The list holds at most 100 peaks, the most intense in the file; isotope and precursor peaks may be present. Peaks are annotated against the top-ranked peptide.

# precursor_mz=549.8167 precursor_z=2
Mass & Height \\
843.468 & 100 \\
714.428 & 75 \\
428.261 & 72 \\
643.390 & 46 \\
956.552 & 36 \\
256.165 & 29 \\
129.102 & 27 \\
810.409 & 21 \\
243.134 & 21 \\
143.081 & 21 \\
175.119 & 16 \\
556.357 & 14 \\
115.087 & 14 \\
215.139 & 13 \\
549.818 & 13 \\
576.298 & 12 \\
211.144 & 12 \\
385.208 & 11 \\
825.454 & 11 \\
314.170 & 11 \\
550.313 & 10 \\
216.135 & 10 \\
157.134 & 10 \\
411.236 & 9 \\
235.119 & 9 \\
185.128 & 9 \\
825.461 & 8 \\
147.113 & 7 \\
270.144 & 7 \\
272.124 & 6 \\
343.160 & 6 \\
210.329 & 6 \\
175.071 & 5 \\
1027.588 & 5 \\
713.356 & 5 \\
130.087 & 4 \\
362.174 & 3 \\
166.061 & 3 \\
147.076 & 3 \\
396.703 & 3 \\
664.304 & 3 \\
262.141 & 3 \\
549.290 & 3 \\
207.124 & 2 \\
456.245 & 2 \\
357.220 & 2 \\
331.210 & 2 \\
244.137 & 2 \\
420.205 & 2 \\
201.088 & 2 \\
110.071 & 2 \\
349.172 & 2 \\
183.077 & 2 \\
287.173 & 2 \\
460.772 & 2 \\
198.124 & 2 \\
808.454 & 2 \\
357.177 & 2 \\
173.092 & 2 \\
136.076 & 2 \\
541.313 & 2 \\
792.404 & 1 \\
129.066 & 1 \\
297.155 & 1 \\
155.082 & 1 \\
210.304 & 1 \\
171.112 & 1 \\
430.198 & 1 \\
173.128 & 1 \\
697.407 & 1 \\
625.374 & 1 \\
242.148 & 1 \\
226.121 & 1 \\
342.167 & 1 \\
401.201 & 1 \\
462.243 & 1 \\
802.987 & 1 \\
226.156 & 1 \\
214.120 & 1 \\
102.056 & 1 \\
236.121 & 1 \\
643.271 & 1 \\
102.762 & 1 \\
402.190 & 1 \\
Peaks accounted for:
mz,ion
175.119,y(1)
331.210,y(3)
428.261,y(4)
556.357,y(5)
643.390,y(6)
714.428,y(7)
843.468,y(8)
956.552,y(9)
1027.588,y(10)
143.081,b(2)
256.165,b(3)
385.208,b(4)
456.245,b(5)
825.454,b(9)
411.236,y(4)-NH3
625.374,y(6)-H2O
115.087,a(2)
549.818,precursor++
155.082,internal-PG
157.134,internal-AI-CO
173.092,internal-EA-CO
183.077,internal-EA-H2O
185.128,internal-AI
198.124,internal-SK-H2O
201.088,internal-EA
215.139,internal-IE-CO
216.135,internal-SK
226.156,internal-KP
243.134,internal-IE
287.173,internal-ASK
314.170,internal-AIE
401.201,internal-IEAS
102.056,imm E
244.137,internal-IE 13C
Peptide matches:
  AAIEASKPGVR (0.99)
Modified residues: none
Formula: C47H83N15O15
Precursor error: -0.4 ppm
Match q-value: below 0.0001
Observed mass: 1097.619 Da
Residues whose order the peaks leave open: none

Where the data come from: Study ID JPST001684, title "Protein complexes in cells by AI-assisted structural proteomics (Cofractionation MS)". Taxon: Bacillus subtilis subsp. subtilis str. 168. The sample: strain: 168. The peptides come from proteins digested with trypsin. Instrument | Q Exactive.